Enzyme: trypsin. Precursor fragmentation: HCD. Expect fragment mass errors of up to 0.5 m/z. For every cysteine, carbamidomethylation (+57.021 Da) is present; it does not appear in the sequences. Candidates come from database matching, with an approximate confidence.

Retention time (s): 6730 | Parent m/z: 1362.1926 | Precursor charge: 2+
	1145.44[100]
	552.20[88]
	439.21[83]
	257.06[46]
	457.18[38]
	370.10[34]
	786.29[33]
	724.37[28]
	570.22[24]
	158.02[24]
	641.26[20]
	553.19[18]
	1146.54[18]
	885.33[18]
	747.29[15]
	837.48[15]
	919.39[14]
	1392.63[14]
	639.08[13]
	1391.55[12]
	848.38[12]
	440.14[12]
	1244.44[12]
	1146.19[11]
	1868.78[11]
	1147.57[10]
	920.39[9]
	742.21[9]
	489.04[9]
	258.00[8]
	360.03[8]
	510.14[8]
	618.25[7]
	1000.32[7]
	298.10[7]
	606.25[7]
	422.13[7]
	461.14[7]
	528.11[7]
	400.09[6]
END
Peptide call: [Carbamyl]-NVLSIATITFTQFVPEATEEEVNK (fairly high)
Mods: carbamylation on the N-terminus; Chemical formula: C121H191N29O42; Theoretical neutral mass: 2722.3701 Da; Mass error: +0.2 ppm; Matched intensity: 75%; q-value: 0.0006; Precursor neutral mass: 2722.371 Da; Residues whose order the peaks leave open: T9-Q12, P15-E16, V22-K24
Peak labels:
m/z 158.02: b1
m/z 257.06: b2
m/z 360.03: y3
m/z 370.10: b3
m/z 439.21: b4-H2O
m/z 457.18: b4
m/z 489.04: y4
m/z 552.20: b5-H2O
m/z 570.22: b5
m/z 618.25: y5
m/z 641.26: b6
m/z 724.37: b7-H2O
m/z 742.21: b7
m/z 747.29: y6
m/z 837.48: b8-H2O
m/z 848.38: y7
m/z 919.39: y8
m/z 920.39: y8 M+1
m/z 1145.44: y10
m/z 1244.44: y11
m/z 1391.55: y12
m/z 1868.78: y16